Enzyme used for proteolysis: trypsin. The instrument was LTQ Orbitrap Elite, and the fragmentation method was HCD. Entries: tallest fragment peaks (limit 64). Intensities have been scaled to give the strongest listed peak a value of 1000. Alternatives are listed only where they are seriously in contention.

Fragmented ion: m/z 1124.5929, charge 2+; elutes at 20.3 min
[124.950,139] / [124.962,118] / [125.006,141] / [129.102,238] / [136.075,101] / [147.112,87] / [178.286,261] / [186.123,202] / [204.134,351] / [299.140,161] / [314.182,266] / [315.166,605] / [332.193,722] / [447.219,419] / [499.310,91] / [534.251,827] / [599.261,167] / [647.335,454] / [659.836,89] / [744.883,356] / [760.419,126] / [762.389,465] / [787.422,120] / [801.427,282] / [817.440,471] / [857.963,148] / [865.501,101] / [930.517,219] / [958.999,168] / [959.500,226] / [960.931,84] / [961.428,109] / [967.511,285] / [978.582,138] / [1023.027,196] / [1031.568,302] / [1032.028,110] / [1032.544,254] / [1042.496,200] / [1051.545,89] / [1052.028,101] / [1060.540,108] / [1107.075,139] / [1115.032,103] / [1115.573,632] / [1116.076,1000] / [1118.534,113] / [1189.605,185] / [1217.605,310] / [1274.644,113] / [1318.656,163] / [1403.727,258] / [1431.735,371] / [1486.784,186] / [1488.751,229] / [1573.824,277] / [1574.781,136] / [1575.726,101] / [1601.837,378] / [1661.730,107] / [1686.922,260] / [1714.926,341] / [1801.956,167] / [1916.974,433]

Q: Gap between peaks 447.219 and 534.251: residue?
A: It works out to 87.032, which fits serine (S) (residue mass 87.032).

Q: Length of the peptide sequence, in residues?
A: 21 residues long.

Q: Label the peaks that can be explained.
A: 147.11 (y1 +K); 204.13 (y2 +G); 332.19 (y3 +Q); 447.22 (y4 +D); 534.25 (y5 +S); 647.34 (y6 +L); 760.42 (y7 +L); 817.44 (y8 +G); 930.52 (y9 +L); 1031.57 (y10 +T); 1486.78 (y14); 967.51 (y18++); 1032.03 (y19++ +E); 186.12 (b2 +GK); 315.17 (b3 +E); 762.39 (b7); 1118.53 (b10 +PQM); 1217.61 (b11 +V); 1318.66 (b12 +T); 659.84 (b12++); 1431.74 (b13 +L); 1488.75 (b14 +G); 744.88 (b14++); 1601.84 (b15 +L); 801.43 (b15++); 1714.93 (b16 +L); 857.96 (b16++); 1801.96 (b17 +S); 1916.97 (b18 +D); 959.00 (b18++); 1023.03 (b19++ +Q); 1051.55 (b20++ +G); 129.10 (y1-H2O); 314.18 (y3-H2O); 1189.61 (a11); 1686.92 (a16); 1115.57 (p-H2O++); 1116.08 (p-NH3++); 959.50 (b18++ iso1)

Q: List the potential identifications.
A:
1. GKEFSGRPQMVTLGLLSDQGK | 99%

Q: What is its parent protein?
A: Steroid 17-alpha-hydroxylase/17,20 lyase (Cyp17a1, P27786), residues 90 to 110.